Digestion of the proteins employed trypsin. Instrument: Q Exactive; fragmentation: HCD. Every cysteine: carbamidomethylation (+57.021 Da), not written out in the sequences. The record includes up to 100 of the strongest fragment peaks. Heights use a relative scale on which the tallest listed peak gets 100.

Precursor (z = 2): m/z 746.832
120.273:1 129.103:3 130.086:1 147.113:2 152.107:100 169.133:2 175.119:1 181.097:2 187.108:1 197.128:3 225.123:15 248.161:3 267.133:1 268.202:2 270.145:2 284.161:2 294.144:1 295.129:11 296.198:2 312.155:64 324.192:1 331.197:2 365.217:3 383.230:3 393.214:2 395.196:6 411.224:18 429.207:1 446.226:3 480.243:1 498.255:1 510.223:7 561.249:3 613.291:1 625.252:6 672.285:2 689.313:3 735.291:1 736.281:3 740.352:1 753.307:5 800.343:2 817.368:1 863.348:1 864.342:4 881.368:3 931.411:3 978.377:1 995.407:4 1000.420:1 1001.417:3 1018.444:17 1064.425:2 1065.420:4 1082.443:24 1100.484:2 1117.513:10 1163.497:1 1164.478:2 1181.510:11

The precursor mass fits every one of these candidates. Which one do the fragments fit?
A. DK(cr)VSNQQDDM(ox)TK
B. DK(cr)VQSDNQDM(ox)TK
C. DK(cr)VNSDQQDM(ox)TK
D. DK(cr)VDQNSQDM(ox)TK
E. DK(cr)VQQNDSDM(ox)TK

Pick A, DK(cr)VSNQQDDM(ox)TK. Ion types: b and y; matched: 15 for A, 9 for B, 10 for C, 9 for D and 9 for E.

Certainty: 99%
Peak assignments:
* 129.103 = y1-H2O
* 130.086 = y1-NH3
* 147.113 = y1
* 187.108 = VS internal
* 248.161 = y2
* 268.202 = K(cr)V-CO internal
* 284.161 = a2
* 294.144 = b2-H2O
* 295.129 = b2-NH3
* 296.198 = K(cr)V internal
* 312.155 = b2
* 331.197 = y3-CH4SO
* 383.230 = a3
* 393.214 = b3-H2O
* 395.196 = y3
* 411.224 = b3
* 429.207 = VSNQ internal
* 446.226 = y4-CH4SO
* 480.243 = b4-H2O
* 498.255 = b4
* 510.223 = y4
* 561.249 = y5-CH4SO
* 625.252 = y5
* 689.313 = y11++
* 735.291 = y6-H2O
* 736.281 = y6-NH3
* 740.352 = b6
* 753.307 = y6
* 817.368 = y7-CH4SO
* 864.342 = y7-NH3
* 881.368 = y7
* 931.411 = y8-CH4SO
* 978.377 = y8-NH3
* 995.407 = y8
* 1018.444 = y9-CH4SO
* 1064.425 = y9-H2O
* 1065.420 = y9-NH3
* 1082.443 = y9
* 1117.513 = y10-CH4SO
* 1163.497 = y10-H2O
* 1164.478 = y10-NH3
* 1181.510 = y10